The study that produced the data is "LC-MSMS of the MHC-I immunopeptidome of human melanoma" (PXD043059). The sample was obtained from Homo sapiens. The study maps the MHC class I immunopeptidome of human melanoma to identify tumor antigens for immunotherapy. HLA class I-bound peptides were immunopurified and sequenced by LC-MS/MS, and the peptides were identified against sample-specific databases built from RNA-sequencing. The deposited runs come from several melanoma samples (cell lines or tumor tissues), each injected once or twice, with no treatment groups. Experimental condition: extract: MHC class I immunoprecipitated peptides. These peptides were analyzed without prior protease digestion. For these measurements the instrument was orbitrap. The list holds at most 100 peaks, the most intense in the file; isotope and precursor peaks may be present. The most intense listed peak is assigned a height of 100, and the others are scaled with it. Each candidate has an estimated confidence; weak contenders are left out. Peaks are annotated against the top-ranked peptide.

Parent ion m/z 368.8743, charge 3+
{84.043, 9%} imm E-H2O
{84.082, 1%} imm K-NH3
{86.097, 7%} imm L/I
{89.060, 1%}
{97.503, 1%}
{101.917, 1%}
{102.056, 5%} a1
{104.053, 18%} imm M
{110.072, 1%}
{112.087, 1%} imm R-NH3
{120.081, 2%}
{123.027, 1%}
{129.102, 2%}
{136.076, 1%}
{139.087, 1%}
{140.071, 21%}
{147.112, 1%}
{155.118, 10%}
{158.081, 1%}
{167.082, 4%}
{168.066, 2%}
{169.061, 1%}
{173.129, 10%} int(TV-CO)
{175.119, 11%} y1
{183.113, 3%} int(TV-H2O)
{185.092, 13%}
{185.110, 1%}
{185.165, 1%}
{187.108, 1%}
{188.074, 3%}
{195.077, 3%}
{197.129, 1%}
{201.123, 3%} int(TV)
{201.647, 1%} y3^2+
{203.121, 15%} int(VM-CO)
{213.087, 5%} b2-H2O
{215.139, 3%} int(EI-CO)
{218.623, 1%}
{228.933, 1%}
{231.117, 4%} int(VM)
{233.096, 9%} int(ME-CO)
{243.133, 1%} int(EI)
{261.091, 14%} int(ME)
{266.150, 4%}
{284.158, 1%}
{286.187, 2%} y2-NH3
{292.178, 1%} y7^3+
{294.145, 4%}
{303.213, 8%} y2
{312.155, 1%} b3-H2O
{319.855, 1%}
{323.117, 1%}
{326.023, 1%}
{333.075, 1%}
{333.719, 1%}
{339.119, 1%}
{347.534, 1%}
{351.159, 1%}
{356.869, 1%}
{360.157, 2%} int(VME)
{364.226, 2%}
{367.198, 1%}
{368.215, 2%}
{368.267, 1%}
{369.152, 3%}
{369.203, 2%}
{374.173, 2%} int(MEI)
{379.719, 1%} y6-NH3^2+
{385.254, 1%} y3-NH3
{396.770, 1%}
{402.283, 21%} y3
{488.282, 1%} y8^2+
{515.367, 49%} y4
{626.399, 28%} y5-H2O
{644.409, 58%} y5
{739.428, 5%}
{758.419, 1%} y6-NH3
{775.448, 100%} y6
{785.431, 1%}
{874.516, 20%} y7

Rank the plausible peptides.
ETVMEIVKR (highly likely); or TIDMELVKR (less likely)
More than one peptide fits the precursor and some of the fragments.